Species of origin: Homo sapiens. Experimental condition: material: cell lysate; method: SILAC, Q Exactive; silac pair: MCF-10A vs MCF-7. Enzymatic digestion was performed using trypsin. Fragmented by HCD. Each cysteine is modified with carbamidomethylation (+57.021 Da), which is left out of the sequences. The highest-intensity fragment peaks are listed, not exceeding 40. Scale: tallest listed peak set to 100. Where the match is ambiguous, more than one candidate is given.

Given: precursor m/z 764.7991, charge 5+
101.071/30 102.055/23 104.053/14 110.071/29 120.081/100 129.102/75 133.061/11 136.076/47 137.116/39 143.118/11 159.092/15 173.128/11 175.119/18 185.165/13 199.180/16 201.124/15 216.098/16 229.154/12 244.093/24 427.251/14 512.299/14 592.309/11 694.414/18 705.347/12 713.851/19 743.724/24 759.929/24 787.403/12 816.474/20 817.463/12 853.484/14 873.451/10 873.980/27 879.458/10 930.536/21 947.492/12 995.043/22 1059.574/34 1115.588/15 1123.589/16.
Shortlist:
1. KFVHLLDQSDQDFQEELDLMKMREEVITLIR at M+1 | fairly confident
Mods: none | Share of listed intensity explained: 60% | Species: Homo sapiens | Precursor neutral mass: 3818.959 Da (M+1 peak)
Explained peaks: 120.081 is immonium F; 1059.574 is y(17)++; 101.071 is immonium Q; 110.071 is immonium H; 873.980 is y(14)++; 759.929 is y(12)++; 244.093 is DQ internal; 102.055 is immonium E; 995.043 is y(16)++; 930.536 is y(15)++; 816.474 is y(13)++; 713.851 is b(12)++; 175.119 is y(1); 694.414 is y(11)++; 1123.589 is y(18)++; 216.098 is QS internal; 104.053 is immonium M; 427.251 is b(7)++; 512.299 is b(4); 853.484 is b(7); 705.347 is b(12)-NH3++; 592.309 is b(10)++; 879.458 is y(21)+++